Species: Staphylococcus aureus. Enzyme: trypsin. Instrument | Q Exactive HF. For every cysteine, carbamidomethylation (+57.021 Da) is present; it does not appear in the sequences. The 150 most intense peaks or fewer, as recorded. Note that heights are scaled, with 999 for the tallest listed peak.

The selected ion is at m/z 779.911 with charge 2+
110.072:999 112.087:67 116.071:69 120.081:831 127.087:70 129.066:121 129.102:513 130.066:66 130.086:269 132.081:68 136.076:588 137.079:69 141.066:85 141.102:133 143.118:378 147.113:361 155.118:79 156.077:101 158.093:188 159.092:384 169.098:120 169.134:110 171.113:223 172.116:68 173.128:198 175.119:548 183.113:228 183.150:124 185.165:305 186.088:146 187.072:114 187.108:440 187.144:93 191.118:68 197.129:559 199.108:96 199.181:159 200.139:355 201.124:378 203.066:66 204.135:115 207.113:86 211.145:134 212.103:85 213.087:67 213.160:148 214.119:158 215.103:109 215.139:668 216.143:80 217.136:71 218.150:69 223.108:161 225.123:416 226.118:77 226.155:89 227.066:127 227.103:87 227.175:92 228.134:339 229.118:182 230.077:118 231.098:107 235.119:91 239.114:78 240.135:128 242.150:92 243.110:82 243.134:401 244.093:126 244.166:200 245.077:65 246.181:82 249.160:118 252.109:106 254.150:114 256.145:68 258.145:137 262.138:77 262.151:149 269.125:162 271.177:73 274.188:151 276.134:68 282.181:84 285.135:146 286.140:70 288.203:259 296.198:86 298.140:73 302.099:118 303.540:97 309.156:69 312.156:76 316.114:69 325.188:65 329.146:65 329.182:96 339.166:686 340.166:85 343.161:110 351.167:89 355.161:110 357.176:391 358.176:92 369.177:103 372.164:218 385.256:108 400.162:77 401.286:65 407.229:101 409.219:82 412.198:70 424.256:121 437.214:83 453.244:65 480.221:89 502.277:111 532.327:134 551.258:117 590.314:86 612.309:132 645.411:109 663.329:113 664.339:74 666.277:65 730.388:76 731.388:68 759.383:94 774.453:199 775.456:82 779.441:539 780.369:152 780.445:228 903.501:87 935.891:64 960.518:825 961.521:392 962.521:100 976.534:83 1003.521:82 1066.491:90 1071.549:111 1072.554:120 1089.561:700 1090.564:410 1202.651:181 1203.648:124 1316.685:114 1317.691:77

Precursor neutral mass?
1557.807 Da, where the mass equals 2 times (m/z − 1.00728).

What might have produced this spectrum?
1. ELNIEGEEIMLLR 0.99

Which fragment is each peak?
[(175.119, "y1"), (288.203, "y2"), (401.286, "y3"), (532.327, "y4"), (645.411, "y5"), (774.453, "y6"), (903.501, "y7"), (960.518, "y8"), (1089.561, "y9"), (1202.651, "y10"), (1316.685, "y11"), (243.134, "b2"), (357.176, "b3"), (158.093, "y1-NH3"), (271.177, "y2-NH3"), (1071.549, "y9-H2O"), (225.123, "b2-H2O"), (339.166, "b3-H2O"), (215.139, "a2"), (329.182, "a3"), (316.114, "int EGE"), (112.087, "Imm-R-NH3"), (216.143, "a2+i"), (775.456, "y6+i"), (961.521, "y8+i"), (962.521, "y8+2i"), (1072.554, "y9-H2O+i"), (1090.564, "y9+i"), (1203.648, "y10+i"), (1317.691, "y11+i")]